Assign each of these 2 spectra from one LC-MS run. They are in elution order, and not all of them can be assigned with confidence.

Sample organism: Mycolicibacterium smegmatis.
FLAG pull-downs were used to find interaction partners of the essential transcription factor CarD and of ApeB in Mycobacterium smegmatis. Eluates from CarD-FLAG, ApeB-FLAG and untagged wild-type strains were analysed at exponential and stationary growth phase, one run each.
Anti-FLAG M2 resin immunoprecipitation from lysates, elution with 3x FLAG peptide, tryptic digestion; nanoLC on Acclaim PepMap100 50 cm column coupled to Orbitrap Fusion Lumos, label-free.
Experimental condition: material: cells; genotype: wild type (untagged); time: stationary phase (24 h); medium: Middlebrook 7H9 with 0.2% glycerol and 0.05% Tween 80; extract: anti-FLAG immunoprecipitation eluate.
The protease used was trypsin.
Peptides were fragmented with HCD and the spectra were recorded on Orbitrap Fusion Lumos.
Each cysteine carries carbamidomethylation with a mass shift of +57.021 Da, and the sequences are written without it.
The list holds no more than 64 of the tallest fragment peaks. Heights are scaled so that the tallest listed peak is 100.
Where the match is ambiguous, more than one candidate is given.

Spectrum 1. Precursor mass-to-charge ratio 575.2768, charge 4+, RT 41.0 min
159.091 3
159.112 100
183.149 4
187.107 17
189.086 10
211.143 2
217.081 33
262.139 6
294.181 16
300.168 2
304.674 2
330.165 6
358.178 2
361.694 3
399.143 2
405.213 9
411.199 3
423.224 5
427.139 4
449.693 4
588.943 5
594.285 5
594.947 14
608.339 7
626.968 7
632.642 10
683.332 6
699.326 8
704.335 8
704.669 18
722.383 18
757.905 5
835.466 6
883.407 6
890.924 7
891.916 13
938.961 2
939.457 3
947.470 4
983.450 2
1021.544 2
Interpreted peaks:
- 294.181: y2
- 423.224: y3
- 608.339: y5
- 304.674: y5++
- 722.383: y6
- 361.694: y6++
- 835.466: y7
- 1021.544: y8
- 891.916: y14++
- 594.947: y14+++
- 632.642: y15+++
- 704.669: y17+++
- 187.107: b2
- 405.213: y3-H2O
- 883.407: y14-NH3++
- 939.457: y15-H2O++
- 159.112: a2
- 183.149: int LP-CO
- 189.086: int SE-CO
- 211.143: int LP
- 217.081: int SE
- 300.168: int NGK
- 330.165: int SEL
- 358.178: int PIM[Oxidation]
- 159.091: imm W
Best hit: SVSELPIM[Oxidation]HQDWLNGKEFK plus an aluminium ion in place of three protons (+23.958 Da), site not determined
Match confidence: 0.80

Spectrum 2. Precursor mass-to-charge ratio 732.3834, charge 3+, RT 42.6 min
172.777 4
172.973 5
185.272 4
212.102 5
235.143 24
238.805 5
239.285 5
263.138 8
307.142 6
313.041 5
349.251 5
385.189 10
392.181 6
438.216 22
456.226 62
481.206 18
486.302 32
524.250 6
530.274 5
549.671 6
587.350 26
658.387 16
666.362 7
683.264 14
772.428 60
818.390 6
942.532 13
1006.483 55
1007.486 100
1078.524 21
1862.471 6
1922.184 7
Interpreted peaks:
- 486.302: y4
- 587.350: y5
- 658.387: y6
- 772.428: y7
- 942.532: y9
- 263.138: b2
- 392.181: b3
- 235.143: a2
Best hit: YVEMVKGMAAATGINATPTIR as its M+1 isotope
Match confidence: 0.90
Formula: C95H160N26O29S2
Cleavages seen: 7 of 20